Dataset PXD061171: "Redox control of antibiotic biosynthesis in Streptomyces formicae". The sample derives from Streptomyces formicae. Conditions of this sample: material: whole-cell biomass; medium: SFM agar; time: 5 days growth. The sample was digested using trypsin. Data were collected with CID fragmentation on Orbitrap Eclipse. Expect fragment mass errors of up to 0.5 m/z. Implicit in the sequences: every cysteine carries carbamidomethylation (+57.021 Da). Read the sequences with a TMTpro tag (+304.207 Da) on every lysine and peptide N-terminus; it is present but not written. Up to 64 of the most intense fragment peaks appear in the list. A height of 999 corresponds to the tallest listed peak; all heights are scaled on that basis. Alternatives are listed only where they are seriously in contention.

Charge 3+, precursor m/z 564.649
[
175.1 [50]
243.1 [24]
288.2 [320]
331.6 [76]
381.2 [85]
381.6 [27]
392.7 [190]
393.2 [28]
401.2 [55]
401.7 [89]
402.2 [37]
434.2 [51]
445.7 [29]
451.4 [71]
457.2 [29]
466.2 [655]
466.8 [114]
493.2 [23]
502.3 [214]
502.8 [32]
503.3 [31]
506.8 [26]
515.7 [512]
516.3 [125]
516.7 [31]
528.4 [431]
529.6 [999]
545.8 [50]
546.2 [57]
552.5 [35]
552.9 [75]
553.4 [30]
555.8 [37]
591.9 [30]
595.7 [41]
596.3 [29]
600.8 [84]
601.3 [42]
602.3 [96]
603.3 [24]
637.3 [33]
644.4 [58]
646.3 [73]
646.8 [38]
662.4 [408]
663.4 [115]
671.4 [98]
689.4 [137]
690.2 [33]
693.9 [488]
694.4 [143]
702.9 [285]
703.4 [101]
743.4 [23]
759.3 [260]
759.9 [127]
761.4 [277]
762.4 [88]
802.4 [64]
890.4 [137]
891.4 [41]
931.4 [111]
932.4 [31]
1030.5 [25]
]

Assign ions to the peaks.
{"466.2": "b6 2+", "515.7": "b7 2+", "693.9": "b10-H2O 2+", "662.4": "y5", "288.2": "y2", "702.9": "b10 2+", "761.4": "y6", "759.3": "b11 2+", "502.3": "y4", "890.4": "y7", "689.4": "b4", "663.4": "y5 13C", "931.4": "b6", "671.4": "b4-H2O", "602.3": "b3", "401.7": "b5 2+", "762.4": "y6 13C", "381.2": "y6 2+", "331.6": "y5 2+", "646.3": "b9 2+", "802.4": "b5", "644.4": "y5-H2O", "401.2": "y3", "434.2": "b1", "545.8": "y9 2+", "175.1": "y1", "891.4": "y7 13C", "637.3": "b9-H2O 2+", "690.2": "b4 13C", "932.4": "b6 13C", "457.2": "b6-H2O 2+", "445.7": "y7 2+", "506.8": "b7-H2O 2+", "1030.5": "b7", "603.3": "b3 13C", "743.4": "y6-H2O"}

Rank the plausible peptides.
EPASLEVCTLLR
How sure: 99%

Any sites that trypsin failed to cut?
None.

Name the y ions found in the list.
y1, y2, y3, y4, y5, y6, y7 and y9.

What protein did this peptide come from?
Hypoxanthine phosphoribosyltransferase (KY5_4450, A0A291QD12), residues 125 to 136 (other genes whose proteins hold it: 1).

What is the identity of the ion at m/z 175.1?
Identity of m/z 175.1: y1 - the last residue (R), charge 1+.